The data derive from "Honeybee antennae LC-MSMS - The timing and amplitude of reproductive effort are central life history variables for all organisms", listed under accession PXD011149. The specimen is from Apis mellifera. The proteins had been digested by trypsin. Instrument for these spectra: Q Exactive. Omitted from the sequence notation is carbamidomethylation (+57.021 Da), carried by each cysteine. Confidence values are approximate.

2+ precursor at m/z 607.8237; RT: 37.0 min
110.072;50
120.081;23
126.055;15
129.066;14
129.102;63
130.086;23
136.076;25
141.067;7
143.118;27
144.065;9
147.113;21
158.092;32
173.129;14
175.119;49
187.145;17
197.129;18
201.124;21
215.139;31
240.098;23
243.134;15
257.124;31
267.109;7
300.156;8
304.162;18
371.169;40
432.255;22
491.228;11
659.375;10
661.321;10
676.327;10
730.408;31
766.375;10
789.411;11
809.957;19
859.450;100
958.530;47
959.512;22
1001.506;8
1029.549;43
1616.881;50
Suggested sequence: NAAVEALELER (prob. 99%)
Molecular formula: C51H87N15O19
Mass error: +2.1 ppm
Protein: Nucleoprotein TPR (LOC412508, A0A7M7GU02)
Protein positions: 1120-1130
Protein's organism: Apis mellifera
Observed mass: 1213.633 Da
What each peak is: 158.092 (a2+); 175.119 (y1+); 240.098 (b3-NH3+); 257.124 (b3+); 300.156 (int AVE); 304.162 (y2+); 659.375 (y5+); 730.408 (y6+); 859.450 (y7+); 958.530 (y8+); 1029.549 (y9+)